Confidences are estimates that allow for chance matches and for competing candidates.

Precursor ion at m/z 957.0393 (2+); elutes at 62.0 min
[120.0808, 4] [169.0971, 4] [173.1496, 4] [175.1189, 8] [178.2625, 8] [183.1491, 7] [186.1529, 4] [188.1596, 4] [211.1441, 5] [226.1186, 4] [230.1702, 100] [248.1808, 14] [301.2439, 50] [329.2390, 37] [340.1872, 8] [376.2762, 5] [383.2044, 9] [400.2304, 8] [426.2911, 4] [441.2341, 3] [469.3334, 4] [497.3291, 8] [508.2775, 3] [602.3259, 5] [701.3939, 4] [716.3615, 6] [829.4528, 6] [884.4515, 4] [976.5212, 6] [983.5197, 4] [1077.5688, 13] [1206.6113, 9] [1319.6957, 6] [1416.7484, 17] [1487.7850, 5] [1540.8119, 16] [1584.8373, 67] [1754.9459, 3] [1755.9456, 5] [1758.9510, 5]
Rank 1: [TMT6plex]-VPAPLETFQVTTPQR (very high)
PTMs: a TMT 6/10/11-plex tag on the N-terminus | Chemical formula: C84[13C]4H142N21[15N]O25 | Theoretical neutral mass: 1912.0621 Da | Error: +1.0 ppm | Share of listed intensity explained: 84% | Bond coverage: 12 of 14 | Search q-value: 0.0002 | Protein match: Delta(14)-sterol reductase LBR (Lbr, G3GRA0) | Position in protein: 194-208 | Order not shown by the fragments: P13-Q14
Assignments:
[120.0808, 4] [immonium F] [169.0971, 4] [int PA] [173.1496, 4] [?] [175.1189, 8] [y1] [178.2625, 8] [?] [183.1491, 7] [int PL-CO] [186.1529, 4] [?] [188.1596, 4] [?] [211.1441, 5] [int PL] [226.1186, 4] [int PQ] [230.1702, 100] [cleaved tag] [248.1808, 14] [?] [301.2439, 50] [a1] [329.2390, 37] [b1] [340.1872, 8] [int PLE] [376.2762, 5] [?] [383.2044, 9] [y3-NH3] [400.2304, 8] [y3] [426.2911, 4] [b2] [441.2341, 3] [int PLET] [469.3334, 4] [a3] [497.3291, 8] [b3] [508.2775, 3] [int PAPLE] [602.3259, 5] [y5] [701.3939, 4] [y6] [716.3615, 6] [int PLETFQ] [829.4528, 6] [y7] [884.4515, 4] [?] [976.5212, 6] [y8] [983.5197, 4] [?] [1077.5688, 13] [y9] [1206.6113, 9] [y10] [1319.6957, 6] [y11] [1416.7484, 17] [y12] [1487.7850, 5] [y13] [1540.8119, 16] [?] [1584.8373, 67] [y14] [1754.9459, 3] [?] [1755.9456, 5] [?] [1758.9510, 5] [?]

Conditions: The biological material was derived from Cricetulus griseus. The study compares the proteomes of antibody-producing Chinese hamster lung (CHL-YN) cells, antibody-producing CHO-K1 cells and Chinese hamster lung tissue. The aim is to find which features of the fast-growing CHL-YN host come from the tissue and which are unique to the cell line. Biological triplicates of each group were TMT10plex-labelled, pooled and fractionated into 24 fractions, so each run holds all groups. Sample details: tmt channels: CHO-K1-IgG cells, CHL-YN-IgG cells, lung tissue (triplicates); fraction: 12. Proteins were subjected to digestion with trypsin. Spectra were recorded on Orbitrap Fusion Lumos using HCD fragmentation.